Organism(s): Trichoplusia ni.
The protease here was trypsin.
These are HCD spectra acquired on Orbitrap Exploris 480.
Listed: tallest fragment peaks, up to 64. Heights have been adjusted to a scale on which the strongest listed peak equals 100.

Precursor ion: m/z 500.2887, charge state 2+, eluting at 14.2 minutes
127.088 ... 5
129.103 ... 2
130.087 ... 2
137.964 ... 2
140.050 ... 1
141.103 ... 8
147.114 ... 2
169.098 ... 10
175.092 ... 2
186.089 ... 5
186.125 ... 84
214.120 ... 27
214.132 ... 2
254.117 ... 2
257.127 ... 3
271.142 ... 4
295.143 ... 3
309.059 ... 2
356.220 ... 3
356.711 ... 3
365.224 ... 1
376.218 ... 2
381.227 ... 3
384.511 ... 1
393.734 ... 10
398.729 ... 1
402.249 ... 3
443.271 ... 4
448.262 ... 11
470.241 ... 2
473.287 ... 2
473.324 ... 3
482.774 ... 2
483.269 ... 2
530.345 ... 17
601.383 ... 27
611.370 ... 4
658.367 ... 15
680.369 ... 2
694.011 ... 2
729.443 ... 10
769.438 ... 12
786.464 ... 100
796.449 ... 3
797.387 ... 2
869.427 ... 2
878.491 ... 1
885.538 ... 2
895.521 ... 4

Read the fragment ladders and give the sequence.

Charge 2+ and m/z 500.2887 put the neutral mass of the precursor at 998.563 Da.

The y series is read from the C-terminus and starts from water plus a proton (19.018):
y1 147.114: +128.096 = K
y ion 473.324: +326.210 = residues not identified by this step
y ion 530.345: +57.021 = G
y ion 601.383: +71.038 = A
y ion 729.443: +128.060 = Q
y ion 786.464: +57.021 = G
y ion 885.538: +99.074 = V
Remaining mass between the last y ion and MH+: 114.03 = N

b series, reading in from the N-terminus, initial value a proton (1.007):
b2 214.120: +213.113 = maybe G + R, or N + V; order not shown
b3 271.142: +57.022 = G
b5 470.241: +199.099 = maybe A + Q; order not shown

Partial sequence: NVGQAG[gap 326.210]K.

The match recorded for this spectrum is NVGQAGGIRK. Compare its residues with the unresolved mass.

- GIR: calculated 326.207, observed 326.210
Total: 998.562 Da calculated, 998.563 Da from the precursor.

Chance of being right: 0.99
Peak labels:
m/z 129.103: y1-H2O
m/z 130.087: y1-NH3
m/z 147.114: y1
m/z 186.089: int. GQ
m/z 186.125: a2
m/z 214.120: b2
m/z 254.117: b3-NH3
m/z 257.127: int. GQA
m/z 271.142: b3
m/z 356.711: y7-NH3^2
m/z 365.224: y7^2
m/z 393.734: y8^2
m/z 443.271: y9^2
m/z 470.241: b5
m/z 473.324: y4
m/z 530.345: y5
m/z 601.383: y6
m/z 729.443: y7
m/z 769.438: y8-NH3
m/z 786.464: y8
m/z 885.538: y9